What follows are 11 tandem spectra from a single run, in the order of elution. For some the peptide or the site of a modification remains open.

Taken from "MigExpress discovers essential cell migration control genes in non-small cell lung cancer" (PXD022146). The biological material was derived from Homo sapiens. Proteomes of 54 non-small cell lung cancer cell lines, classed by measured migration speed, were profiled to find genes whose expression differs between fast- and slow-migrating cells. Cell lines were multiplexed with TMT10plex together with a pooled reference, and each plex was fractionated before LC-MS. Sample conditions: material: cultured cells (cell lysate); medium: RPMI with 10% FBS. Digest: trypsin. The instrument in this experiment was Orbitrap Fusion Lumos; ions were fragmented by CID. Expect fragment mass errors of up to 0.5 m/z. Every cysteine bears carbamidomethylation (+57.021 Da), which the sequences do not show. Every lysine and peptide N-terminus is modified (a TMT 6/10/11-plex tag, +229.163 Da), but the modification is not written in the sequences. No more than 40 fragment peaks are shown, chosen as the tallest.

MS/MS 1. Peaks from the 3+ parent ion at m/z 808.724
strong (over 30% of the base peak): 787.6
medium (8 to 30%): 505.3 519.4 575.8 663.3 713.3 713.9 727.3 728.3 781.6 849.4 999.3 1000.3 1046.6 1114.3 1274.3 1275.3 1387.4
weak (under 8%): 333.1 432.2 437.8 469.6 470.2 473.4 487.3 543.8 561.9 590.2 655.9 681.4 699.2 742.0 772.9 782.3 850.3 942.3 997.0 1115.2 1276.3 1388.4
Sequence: NM[Oxidation]VHPNVICDGCN[Ammonia-loss]GPVVGTR [70%]
Peak labels: 333.1 y(3); 432.2 y(4); 782.3 y(8); 942.3 y(9); 999.3 y(10); 1114.3 y(11); 1274.3 y(12); 1387.4 y(13); 849.4 y(16)++; 590.2 b(3); 727.3 b(4); 469.6 b(6)++; 519.4 b(7)++; 575.8 b(8)++; 655.9 b(9)++; 713.3 b(10)++; 742.0 b(11)++; 997.0 b(16)++; 1046.6 b(17)++; 699.2 a(4); 728.3 b(4) isotope; 1000.3 y(10) isotope; 1115.2 y(11) isotope; 1275.3 y(12) isotope; 1388.4 y(13) isotope

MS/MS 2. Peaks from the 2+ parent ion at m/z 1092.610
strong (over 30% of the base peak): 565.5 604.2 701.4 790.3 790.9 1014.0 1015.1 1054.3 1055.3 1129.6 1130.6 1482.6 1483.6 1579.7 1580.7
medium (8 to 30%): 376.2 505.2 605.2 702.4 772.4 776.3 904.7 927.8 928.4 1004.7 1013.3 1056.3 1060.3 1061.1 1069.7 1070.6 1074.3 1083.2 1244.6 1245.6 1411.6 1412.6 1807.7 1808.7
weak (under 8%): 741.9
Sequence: VCDATYDKAPVEK with an M+1 precursor [99%]
Peak labels: 376.2 y(1); 505.2 y(2); 701.4 y(4); 772.4 y(5); 1129.6 y(6); 565.5 y(6)++; 1244.6 y(7); 928.4 y(12)++; 776.3 b(5); 1054.3 b(7); 1411.6 b(8); 1482.6 b(9); 741.9 b(9)++; 1807.7 b(12); 904.7 b(12)++; 604.2 y(3) or b(3); 790.3 y(10)++ or b(10)++; 1579.7 y(10) or b(10); 1083.2 prec-H2O++; 702.4 y(4) isotope; 1055.3 b(7) isotope; 1130.6 y(6) isotope; 1245.6 y(7) isotope; 1412.6 b(8) isotope; 1483.6 b(9) isotope; 1808.7 b(12) isotope

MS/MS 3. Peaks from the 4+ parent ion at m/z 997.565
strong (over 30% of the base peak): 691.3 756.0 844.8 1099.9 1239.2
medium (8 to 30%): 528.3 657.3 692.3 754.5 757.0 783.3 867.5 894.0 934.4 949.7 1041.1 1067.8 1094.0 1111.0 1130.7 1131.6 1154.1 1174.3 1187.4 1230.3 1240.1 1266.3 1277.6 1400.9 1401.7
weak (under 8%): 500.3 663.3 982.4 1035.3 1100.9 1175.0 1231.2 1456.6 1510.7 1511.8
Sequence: ANLYPPSNTPGDALSPGGGLRPN[Deamidated]GQTKPLPALK [90%]
Peak labels: 657.3 y(4); 867.5 y(6); 756.0 y(10)++; 1130.7 y(18)++; 1174.3 y(19)++; 783.3 y(19)+++; 1266.3 y(21)++; 844.8 y(21)+++; 1400.9 y(24)++; 934.4 y(24)+++; 1099.9 y(29)+++; 1154.1 y(30)+++; 528.3 b(3); 691.3 b(4); 1187.4 b(9); 1456.6 b(12); 1239.2 b(23)++; 1041.1 b(27)+++; 1111.0 b(29)+++; 1510.7 b(13)-NH3; 500.3 a(3); 692.3 b(4) isotope; 1511.8 b(13)-NH3 isotope

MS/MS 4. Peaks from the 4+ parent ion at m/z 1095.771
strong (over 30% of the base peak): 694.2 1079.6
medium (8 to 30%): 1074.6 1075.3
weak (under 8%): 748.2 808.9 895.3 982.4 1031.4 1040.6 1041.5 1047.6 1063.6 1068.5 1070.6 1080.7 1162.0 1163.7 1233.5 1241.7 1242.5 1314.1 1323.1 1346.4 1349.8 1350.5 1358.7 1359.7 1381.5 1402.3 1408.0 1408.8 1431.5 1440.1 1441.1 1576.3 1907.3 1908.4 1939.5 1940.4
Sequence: LSGNM[Oxidation]FSTGSGNTYAYGVMDSGYRPNLSPEEAYDLGRR with an M+2 precursor [90%]
Peak labels: 1040.6 y(18)++; 1163.7 y(20)++; 1241.7 y(22)++; 1323.1 y(23)++; 1358.7 y(24)++; 1440.1 y(25)++; 1576.3 y(28)++; 1162.0 y(32)+++; 748.2 b(5); 895.3 b(6); 982.4 b(7); 1939.5 b(34)++; 1314.1 y(23)-H2O++; 1349.8 y(24)-H2O++; 1074.6 y(29)-NH3+++ or y(29)-H2O+++

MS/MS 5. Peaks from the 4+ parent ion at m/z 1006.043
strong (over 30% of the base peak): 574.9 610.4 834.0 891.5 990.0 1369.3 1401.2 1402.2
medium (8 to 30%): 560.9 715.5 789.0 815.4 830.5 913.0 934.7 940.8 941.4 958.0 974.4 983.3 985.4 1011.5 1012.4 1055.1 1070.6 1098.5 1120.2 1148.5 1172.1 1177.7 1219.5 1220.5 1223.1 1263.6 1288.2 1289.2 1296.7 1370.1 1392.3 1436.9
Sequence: LVSQTGPVHAPIFTM[Oxidation]SVEVDGNSFEASGPSKK with an M+1 precursor [90%]
Peak labels: 974.4 y(5); 834.0 y(12)++; 891.5 y(13)++; 1055.1 y(16)++; 1098.5 y(17)++; 1172.1 y(18)++; 1223.1 y(19)++; 1401.2 y(22)++; 934.7 y(22)+++; 1436.9 y(23)++; 815.4 b(6); 1011.5 b(8); 1148.5 b(9); 574.9 b(9)++; 1219.5 b(10); 610.4 b(10)++; 789.0 b(13)++; 913.0 b(15)++; 1070.6 b(18)++; 1120.2 b(19)++; 1177.7 b(20)++; 1263.6 b(22)++; 1392.3 y(22)-H2O++; 715.5 b(12)++ or y(2)-H2O; 1012.4 b(8) isotope; 1220.5 b(10) isotope

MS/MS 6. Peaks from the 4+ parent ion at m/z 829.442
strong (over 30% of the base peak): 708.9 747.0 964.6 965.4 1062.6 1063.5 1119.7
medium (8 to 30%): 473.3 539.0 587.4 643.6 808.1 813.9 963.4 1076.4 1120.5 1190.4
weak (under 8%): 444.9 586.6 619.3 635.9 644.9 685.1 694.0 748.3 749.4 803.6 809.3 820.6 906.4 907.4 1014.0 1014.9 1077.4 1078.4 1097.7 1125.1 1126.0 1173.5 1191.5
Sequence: LYLEGTGIN[Deamidated]PVPVDLHEQQLSLNQHNR [60%]; else LYLEGTGINPVPVDLHEQQLSLNQHNR with an M+1 precursor [15%]; else LYLEGTGINPVPVDLHEQQLSLNQHN[Deamidated]R [5%]
Peak labels, taking the likeliest candidate: 964.6 y(16)++; 643.6 y(16)+++; 1014.0 y(17)++; 1062.6 y(18)++; 708.9 y(18)+++; 1119.7 y(19)++; 747.0 y(19)+++; 748.3 b(4); 963.4 b(7); 1076.4 b(8); 539.0 b(8)++; 1173.5 b(9)-H2O; 1077.4 b(8) isotope

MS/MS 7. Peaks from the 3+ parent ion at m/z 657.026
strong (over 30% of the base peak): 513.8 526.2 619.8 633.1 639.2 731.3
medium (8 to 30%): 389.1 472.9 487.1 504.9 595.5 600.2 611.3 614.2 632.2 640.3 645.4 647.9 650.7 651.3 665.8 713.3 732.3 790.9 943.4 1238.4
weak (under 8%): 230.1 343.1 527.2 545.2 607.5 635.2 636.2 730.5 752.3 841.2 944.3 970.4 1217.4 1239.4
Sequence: LW[Oxidation]SVPDCNLLHTLR [90%]
Peak labels: 389.1 y(3); 526.2 y(4); 639.2 y(5); 752.3 y(6); 513.8 y(8)++; 1238.4 y(10); 619.8 y(10)++; 343.1 b(1); 545.2 b(2); 632.2 b(3); 731.3 b(4); 943.4 b(6); 1217.4 b(8); 665.8 b(9)++; 790.9 b(11)++; 841.2 b(12)++; 614.2 b(3)-H2O; 600.2 b(8)-H2O++; 611.3 y(10)-NH3++ or y(10)-H2O++; 640.3 y(5) isotope; 732.3 b(4) isotope; 944.3 b(6) isotope; 1239.4 y(10) isotope

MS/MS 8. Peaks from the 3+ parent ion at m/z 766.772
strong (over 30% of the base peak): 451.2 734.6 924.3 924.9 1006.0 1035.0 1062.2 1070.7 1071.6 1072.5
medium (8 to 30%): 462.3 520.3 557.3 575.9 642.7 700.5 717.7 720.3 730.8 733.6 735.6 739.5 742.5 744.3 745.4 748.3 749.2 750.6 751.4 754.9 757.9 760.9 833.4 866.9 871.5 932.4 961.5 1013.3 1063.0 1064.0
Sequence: PMVYLVNLSEKDYIR [99%]
Peak labels: 451.2 y(3); 462.3 y(5)++; 733.6 y(10)++; 871.5 y(12)++; 557.3 b(3); 720.3 b(4); 833.4 b(5); 932.4 b(6); 866.9 b(11)++; 924.3 b(12)++; 1006.0 b(13)++; 760.9 prec-H2O+++

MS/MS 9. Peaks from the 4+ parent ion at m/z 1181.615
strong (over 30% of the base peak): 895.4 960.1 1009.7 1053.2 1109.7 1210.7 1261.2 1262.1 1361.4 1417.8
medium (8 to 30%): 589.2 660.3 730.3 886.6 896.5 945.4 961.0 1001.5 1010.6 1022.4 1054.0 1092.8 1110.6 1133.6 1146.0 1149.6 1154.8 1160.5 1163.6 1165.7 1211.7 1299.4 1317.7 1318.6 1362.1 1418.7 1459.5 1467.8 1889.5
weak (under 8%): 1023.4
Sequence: M[Oxidation]VIASCDYNCSNEVLSITAMLSVPQCFVRPTEAKK with an M+1 precursor [85%]
Peak labels: 960.1 y(12)++; 1009.7 y(13)++; 1053.2 y(14)++; 1109.7 y(15)++; 1210.7 y(17)++; 1261.2 y(18)++; 1317.7 y(19)++; 1361.4 y(20)++; 1417.8 y(21)++; 1467.8 y(22)++; 589.2 b(3); 660.3 b(4); 1022.4 b(7); 1299.4 b(9); 1459.5 b(10); 895.4 b(13)++; 1001.5 b(15)++; 1092.8 b(17)-H2O++

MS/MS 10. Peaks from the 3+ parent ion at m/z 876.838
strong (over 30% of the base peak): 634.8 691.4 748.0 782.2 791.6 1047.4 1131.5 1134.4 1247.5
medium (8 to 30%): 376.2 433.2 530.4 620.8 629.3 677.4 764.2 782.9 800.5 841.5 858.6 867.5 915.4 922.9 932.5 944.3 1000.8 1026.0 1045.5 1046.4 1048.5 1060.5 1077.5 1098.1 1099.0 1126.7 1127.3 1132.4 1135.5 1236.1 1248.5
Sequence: SLQELFLAHILSPW[Dioxidation]GAEVK [65%]
Peak labels: 376.2 y(1); 1047.4 y(7); 1134.4 y(8); 1247.5 y(9); 841.5 y(13)++; 915.4 y(14)++; 1060.5 b(7); 1131.5 b(8); 634.8 b(9)++; 691.4 b(10)++; 748.0 b(11)++; 791.6 b(12)++; 1077.5 b(17)++; 1127.3 b(18)++; 782.2 b(5)-H2O or b(12)-H2O++; 1048.5 y(7) isotope; 1132.4 b(8) isotope; 1135.5 y(8) isotope; 1248.5 y(9) isotope

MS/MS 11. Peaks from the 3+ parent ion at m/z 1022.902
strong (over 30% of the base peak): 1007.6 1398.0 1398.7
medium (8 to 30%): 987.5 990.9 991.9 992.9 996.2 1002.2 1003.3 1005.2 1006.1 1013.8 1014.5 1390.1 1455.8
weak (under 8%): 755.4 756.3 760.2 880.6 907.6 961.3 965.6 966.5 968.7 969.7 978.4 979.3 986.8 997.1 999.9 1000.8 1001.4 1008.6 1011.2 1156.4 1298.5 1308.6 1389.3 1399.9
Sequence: not identified